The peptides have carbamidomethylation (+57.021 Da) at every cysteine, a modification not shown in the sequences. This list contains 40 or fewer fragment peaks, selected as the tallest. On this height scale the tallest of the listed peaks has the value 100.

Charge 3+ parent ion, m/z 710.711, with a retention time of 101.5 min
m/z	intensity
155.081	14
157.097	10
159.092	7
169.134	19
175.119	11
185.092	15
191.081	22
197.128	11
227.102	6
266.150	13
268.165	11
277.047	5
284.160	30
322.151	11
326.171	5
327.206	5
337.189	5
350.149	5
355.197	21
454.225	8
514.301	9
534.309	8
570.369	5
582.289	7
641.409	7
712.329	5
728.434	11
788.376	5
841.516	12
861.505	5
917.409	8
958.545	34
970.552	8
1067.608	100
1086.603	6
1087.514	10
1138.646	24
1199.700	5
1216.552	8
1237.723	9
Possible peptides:
* YWPGLADGALQPGYAGIRPK, probability 90%
Calculated monoisotopic mass: 2129.1058 Da
Backbone bonds with an ion: 5 of 19
Protein match: NAD binding site:FAD dependent oxidoreductase (Rmet_1140, Q1LPA0)
Residues: 298-317
Taxon: Cupriavidus metallidurans
Order not shown by the fragments: Y1-W2, P3-L10, P12-Y14, G16-K20
Peak annotations:
| m/z | ion |
|---|---|
| 958.545 | y(9) |
| 322.151 | a(2) |
| 159.092 | W immonium |
| 641.409 | y(6) |
| 1086.603 | y(10) |
| 350.149 | b(2) |
| 570.369 | y(5) |
Likely interfering peptide: SPVAPEITLPIER (2+), giving y(1) 175.119, b(2) 185.092, b(3) 284.160, b(4) 355.197, y(4) 514.301, y(6) 728.434, y(7) 841.516, y(8) 970.552, y(9) 1067.608, y(10) 1138.646

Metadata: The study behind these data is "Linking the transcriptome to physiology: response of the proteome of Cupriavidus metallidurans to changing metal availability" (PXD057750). Taxon: Cupriavidus metallidurans CH34. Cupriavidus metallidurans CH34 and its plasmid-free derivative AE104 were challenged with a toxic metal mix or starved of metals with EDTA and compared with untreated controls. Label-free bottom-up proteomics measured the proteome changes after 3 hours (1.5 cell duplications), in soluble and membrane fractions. The sample: medium: Tris-buffered mineral salt medium with sodium gluconate. Enzymatic digestion was performed using trypsin. Mass spectrometer Orbitrap Exploris 480, fragmentation HCD.